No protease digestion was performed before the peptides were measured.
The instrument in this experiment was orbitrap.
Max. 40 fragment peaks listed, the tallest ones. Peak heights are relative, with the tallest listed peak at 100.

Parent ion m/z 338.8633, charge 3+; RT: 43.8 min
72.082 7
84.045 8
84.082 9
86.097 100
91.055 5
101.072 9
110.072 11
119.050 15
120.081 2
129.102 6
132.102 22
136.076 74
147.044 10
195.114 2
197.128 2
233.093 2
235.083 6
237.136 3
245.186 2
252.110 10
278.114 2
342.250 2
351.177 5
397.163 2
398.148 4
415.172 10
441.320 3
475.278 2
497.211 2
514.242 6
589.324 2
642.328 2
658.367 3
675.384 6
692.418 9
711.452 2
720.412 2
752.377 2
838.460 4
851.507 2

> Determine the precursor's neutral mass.
Subtract 1.00728 from the m/z and multiply the result by 3: 1013.568 Da.

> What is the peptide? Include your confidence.
1) YNHVKQLL (prob. 99%)

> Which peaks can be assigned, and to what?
{"72.082": "immonium V", "84.045": "immonium Q-NH3", "84.082": "immonium K-NH3", "86.097": "immonium L/I", "101.072": "immonium Q", "110.072": "immonium H", "132.102": "y1+", "136.076": "immonium Y", "237.136": "int HV", "245.186": "y2+", "252.110": "int NH", "278.114": "b2+", "351.177": "int NHV", "397.163": "b3-H2O+", "398.148": "b3-NH3+", "415.172": "b3+", "497.211": "b4-NH3+", "514.242": "b4+", "642.328": "b5+", "752.377": "b6-H2O+", "851.507": "y7+"}

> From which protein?
Exportin-5 (XPO5, Q9HAV4), residues 627 to 634.

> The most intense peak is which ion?
Ion immonium L/I is the peak at m/z 86.097: the immonium ion of leucine or isoleucine.